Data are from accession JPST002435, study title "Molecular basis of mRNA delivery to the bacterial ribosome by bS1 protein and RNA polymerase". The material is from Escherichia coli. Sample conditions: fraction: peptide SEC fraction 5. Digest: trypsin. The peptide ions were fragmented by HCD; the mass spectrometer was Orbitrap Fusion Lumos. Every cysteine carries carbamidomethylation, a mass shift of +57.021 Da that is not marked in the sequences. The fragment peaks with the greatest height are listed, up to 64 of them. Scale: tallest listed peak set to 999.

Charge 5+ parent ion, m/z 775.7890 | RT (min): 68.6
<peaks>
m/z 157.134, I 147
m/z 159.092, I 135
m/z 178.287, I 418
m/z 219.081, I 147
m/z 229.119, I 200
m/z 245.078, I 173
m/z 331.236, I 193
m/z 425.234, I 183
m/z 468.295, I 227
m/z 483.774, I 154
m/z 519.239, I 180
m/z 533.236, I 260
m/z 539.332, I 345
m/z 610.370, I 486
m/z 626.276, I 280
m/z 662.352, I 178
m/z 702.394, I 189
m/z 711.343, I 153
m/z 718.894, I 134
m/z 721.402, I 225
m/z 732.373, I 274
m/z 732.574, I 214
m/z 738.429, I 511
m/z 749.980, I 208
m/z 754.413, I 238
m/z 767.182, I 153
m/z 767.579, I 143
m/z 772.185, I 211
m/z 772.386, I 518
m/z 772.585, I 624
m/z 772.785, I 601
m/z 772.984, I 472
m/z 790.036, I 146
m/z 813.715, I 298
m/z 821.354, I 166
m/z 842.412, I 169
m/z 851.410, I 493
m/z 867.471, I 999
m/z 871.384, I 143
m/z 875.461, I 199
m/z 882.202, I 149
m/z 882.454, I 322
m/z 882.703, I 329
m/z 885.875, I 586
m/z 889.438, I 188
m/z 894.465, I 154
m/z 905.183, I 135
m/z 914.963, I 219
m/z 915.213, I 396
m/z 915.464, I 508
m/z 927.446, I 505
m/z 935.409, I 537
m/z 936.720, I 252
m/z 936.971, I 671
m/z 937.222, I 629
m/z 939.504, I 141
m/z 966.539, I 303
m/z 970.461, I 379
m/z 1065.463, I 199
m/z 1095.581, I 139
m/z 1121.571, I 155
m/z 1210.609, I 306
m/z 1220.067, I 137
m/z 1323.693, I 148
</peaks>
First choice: MSMGHEVVGHWFNEEVKE[+14.0157]NLALLDEVEQAAHALK, strong, 85%
Mods: methylation on E18
Calculated mass: 3873.8818 Da
Mass error: +6.9 ppm
Matched intensity: 67%
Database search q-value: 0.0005
Protein match: UPF0231 protein YacL (yacL, P0A8E6)
Protein positions: 17-50
Organism: Escherichia coli
Order not fixed by the main ion series: M1-S2, M3-V8, G9-H10, F12-E14, E18-L20, A32-K34
Assignments: 867.471 is y8; 772.585 is precursor-NH3^5 isotope; 772.785 is precursor-NH3^5 2nd isotope; 885.875 is b15^2; 935.409 is b16^2; 772.386 is precursor-NH3^5; 738.429 is y7; 927.446 is b24^3; 851.410 is b22^3; 610.370 is y6; 772.984 is precursor-NH3^5 3rd isotope; 970.461 is b25^3; 539.332 is y5; 1210.609 is y11; 966.539 is y9; 813.715 is b21^3; 626.276 is b11^2; 533.236 is b10^2; 754.413 is y14^2; 468.295 is y4; 721.402 is y7-NH3; 772.185 is precursor-H2O^5; 229.119 is internal-EV; 875.461 is y23^3; 1065.463 is b10; 331.236 is y3; 702.394 is y19^3; 425.234 is y8-H2O^2; 662.352 is y12^2; 245.078 is internal-DE; 821.354 is b14^2; 483.774 is y9^2; 1323.693 is y12; 219.081 is b2; 790.036 is b20^3; 871.384 is b8; 939.504 is y17^2; 1095.581 is y10; 1220.067 is b21^2; 159.092 is imm W; 718.894 is y13^2